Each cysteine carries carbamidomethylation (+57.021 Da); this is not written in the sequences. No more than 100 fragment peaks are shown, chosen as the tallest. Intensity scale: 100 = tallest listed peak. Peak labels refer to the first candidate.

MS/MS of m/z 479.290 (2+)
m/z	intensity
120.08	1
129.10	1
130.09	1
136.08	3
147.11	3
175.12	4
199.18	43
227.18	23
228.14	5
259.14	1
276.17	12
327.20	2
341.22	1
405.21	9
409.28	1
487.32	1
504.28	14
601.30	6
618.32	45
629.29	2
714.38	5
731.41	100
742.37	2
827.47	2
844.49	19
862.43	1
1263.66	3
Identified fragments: y1 +R at 175.12, y2 +T at 276.17, y3 +E at 405.21, y4 +V at 504.28, y5 +N at 618.32, y6 +L at 731.41, y7 +L at 844.49, b2 +LL at 227.18, y2-NH3 at 259.14, y5-NH3 at 601.30, y6-NH3 at 714.38, y7-NH3 at 827.47, a2 at 199.18, internal-LN at 228.14, internal-LNV at 327.20, internal-LLN at 341.22
Best hit: LLLNVETR
Match confidence: 99%
Intensity explained: 93% | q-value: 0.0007 | Order not shown by the fragments: none

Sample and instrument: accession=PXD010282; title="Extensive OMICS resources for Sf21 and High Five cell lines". Organisms in this study: Spodoptera frugiperda and Trichoplusia ni. The protease here was trypsin. Peaks come from MaxQuant's processed lists, in which most multiply charged fragments are given as 1+.